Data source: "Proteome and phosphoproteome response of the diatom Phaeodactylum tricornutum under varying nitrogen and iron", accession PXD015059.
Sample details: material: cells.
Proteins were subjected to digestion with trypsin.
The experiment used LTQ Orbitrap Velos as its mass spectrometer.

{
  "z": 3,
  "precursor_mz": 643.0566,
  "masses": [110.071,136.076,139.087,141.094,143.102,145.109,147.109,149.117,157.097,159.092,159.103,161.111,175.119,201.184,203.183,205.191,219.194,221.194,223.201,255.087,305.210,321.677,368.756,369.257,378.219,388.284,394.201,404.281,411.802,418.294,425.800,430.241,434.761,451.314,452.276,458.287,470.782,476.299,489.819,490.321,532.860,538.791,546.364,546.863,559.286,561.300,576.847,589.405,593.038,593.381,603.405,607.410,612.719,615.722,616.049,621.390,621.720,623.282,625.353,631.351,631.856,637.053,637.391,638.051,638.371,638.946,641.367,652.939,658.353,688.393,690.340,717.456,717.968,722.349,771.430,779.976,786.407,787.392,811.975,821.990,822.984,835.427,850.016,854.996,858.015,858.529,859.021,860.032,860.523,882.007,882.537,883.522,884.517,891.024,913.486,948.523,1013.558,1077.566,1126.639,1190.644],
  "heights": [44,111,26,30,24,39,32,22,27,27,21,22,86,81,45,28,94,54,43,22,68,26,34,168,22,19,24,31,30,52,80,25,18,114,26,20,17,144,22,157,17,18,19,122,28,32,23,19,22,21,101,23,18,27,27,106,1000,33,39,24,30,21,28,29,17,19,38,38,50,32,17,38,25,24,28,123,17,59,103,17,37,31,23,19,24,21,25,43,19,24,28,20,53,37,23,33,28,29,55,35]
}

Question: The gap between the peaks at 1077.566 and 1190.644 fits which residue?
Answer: The residue matching the gap of 113.078 is leucine or isoleucine (L/I), residue mass 113.084.

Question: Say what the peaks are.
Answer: 175.119: y1, 623.282: y5, 722.349: y6, 835.427: y7, 948.523: y8, 1077.566: y9, 1190.644: y10, 369.257: b1 2+, 425.800: b2 2+, 490.321: b3 2+, 546.863: b4 2+, 603.405: b5 2+, 652.939: b6 2+, 717.456: b7 2+, 430.241: y4-CH4SO, 658.353: y6-CH4SO, 771.430: y7-CH4SO, 884.517: y8-CH4SO, 1013.558: y9-CH4SO, 1126.639: y10-CH4SO, 621.720: precursor-CH4SO 3+, 637.053: precursor-H2O 3+, 637.391: precursor-NH3 3+, 305.210: cleaved tag

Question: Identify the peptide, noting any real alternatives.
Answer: [iTRAQ8plex]-K[iTRAQ8plex]LELLVEM[Oxidation]ATR (confidence 0.99)

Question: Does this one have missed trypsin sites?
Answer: 1, C-terminal to K1.

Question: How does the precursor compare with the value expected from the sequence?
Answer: Taking 643.0551 as the calculated m/z, the error equals +2.4 ppm.